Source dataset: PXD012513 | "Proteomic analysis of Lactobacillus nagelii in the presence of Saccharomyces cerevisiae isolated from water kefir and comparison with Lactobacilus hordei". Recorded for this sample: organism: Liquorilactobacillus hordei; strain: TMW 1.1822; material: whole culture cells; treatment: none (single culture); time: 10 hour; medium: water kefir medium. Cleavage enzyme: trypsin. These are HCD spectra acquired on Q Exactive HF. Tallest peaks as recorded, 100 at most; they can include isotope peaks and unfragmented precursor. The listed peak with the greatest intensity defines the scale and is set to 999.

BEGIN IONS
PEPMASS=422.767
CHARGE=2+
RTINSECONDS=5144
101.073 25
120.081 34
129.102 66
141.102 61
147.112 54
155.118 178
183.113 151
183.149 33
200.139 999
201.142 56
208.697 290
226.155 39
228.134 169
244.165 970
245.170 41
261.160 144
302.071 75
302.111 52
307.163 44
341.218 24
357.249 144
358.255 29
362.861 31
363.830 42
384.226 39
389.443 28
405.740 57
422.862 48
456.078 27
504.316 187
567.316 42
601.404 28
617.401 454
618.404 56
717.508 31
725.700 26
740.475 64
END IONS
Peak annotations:
120.08  imm F
129.10  y1-H2O
147.11  y1
200.14  a2
201.14  a2 13C
226.16  y2-H2O
228.13  b2
244.17  y2
245.17  y2 13C
261.16  int(LF)
341.22  b3
357.25  y3
358.26  y3 13C
504.32  y4
617.40  y5
618.40  y5 13C
Best candidate: NILFLPK
Confidence: 99%
Alternatives: nothing close
Elemental formula: C42H69N9O9 | Monoisotopic mass: 843.5218 Da | Cleavages seen: 5 of 6 | Protein's organism: Liquorilactobacillus nagelii | Order taken from the database: N1-I2